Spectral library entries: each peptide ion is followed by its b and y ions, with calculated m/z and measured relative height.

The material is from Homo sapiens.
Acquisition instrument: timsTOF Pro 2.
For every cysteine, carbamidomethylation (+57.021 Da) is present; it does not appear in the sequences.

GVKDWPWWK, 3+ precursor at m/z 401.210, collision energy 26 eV
333.19/89% "y2";342.18/8% "b6²⁺";400.22/72% "b4";519.27/80% "y3";586.30/72% "b5"
616.32/84% "y4";917.43/100% "y6"

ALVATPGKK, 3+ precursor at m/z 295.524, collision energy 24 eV
275.21/66% "y2";284.20/28% "b3";301.19/19% "y6²⁺";332.23/65% "y3";429.28/82% "y4"
530.33/81% "y5";601.37/100% "y6";700.44/18% "y7"

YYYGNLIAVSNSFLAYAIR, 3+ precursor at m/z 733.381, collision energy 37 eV
327.13/73% "b2";490.20/71% "b3";522.30/19% "y4";593.34/53% "y5";706.42/100% "y6"
774.35/48% "b6";853.49/53% "y7";887.43/30% "b7";958.47/58% "b8";1054.57/70% "y9"
1141.60/31% "y10";1240.67/49% "y11";1311.71/19% "y12"

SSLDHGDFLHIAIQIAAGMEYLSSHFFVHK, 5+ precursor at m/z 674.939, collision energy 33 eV
284.17/33% "y2";451.24/52% "y7²⁺";530.31/33% "y4";551.30/37% "y9²⁺";555.25/36% "b10²⁺"
597.26/12% "b6";611.80/70% "b11²⁺";632.83/28% "y10²⁺";647.31/71% "b12²⁺";677.38/20% "y5"
697.35/47% "y11²⁺";703.86/100% "b13²⁺";712.29/30% "b7";762.87/38% "y12²⁺";767.89/79% "b14²⁺"
791.38/42% "y13²⁺";814.44/31% "y6";824.43/42% "b15²⁺";826.90/97% "y14²⁺";859.36/13% "b8"
859.95/19% "b16²⁺";862.42/46% "y15²⁺";901.47/19% "y7";918.96/36% "y16²⁺";923.98/52% "b18²⁺"
972.44/42% "b9";988.50/16% "y8";989.50/41% "b19²⁺";1101.58/4% "y9";1109.50/11% "b10"
1131.59/3% "y20²⁺";1222.59/4% "b11";1264.65/11% "y10";1293.62/25% "b12"